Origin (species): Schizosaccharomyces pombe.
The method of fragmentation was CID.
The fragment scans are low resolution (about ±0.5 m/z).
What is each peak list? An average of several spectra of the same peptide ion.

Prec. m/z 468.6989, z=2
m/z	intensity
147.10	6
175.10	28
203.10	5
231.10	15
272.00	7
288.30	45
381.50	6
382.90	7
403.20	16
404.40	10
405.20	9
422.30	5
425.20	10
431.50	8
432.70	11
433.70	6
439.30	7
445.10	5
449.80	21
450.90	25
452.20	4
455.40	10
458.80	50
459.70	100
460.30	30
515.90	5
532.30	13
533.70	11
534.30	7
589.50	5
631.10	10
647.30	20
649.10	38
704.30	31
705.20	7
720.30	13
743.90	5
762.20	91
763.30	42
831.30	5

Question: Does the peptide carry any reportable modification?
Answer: None to report.

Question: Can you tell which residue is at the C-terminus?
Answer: Arginine [R].

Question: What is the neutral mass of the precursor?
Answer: 935.383 Da = 2 × (m/z − 1.00728).

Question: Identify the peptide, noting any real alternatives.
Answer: SSDDEDLR
Chance of being right: 99%

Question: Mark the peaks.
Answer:
y2 288.30
y3 403.20
y4 532.30
y5 647.30
y7++ 425.20
b5 534.30
b6 649.10
y7-H2O 831.30
b3-H2O 272.00
b6-H2O 631.10
a2 147.10
b2 or y1 175.10
y6 or b7 762.20
parent-H2O++ 459.70

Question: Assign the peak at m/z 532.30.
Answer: Ion: y4. m/z: 532.30. Corresponds to the last 4 residues (EDLR), charge 1+.

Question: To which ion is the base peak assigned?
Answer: m/z 459.70, ion parent-H2O++, the whole peptide after loss of water.